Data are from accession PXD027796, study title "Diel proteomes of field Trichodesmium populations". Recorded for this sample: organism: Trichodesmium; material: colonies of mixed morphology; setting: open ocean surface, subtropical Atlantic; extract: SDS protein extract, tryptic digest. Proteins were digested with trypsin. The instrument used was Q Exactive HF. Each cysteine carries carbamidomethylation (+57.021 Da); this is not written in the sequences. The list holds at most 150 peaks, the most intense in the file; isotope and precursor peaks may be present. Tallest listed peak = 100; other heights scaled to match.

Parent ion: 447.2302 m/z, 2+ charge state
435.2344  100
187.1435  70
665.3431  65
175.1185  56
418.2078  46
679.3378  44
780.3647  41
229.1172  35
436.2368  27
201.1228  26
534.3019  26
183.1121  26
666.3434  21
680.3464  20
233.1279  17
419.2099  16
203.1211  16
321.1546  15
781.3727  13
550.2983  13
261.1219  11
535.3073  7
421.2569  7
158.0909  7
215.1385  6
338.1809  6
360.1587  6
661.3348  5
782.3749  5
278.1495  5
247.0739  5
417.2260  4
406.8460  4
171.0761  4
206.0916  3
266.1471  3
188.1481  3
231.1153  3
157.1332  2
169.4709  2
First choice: LDMVPYR (very high, 99%)
Mods: none; Elemental formula: C40H64N10O11S; Intensity explained: 73%; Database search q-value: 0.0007; Peptide ends: one end was not made by the enzyme
Marked peaks: 158.09 is y1-NH3; 175.12 is y1; 201.12 is a2; 203.12 is int MV-CO; 229.12 is b2; 231.12 is int MV; 233.13 is int PY-CO; 247.07 is int DM; 261.12 is int PY; 321.15 is y2-NH3; 338.18 is y2; 360.16 is b3; 417.23 is y3-H2O; 418.21 is y3-NH3; 419.21 is y3-NH3 13C; 435.23 is y3; 436.24 is y3 13C; 534.30 is y4; 535.31 is y4 13C; 665.34 is y5; 666.34 is y5 13C; 780.36 is y6; 781.37 is y6 13C; 782.37 is y6 13C2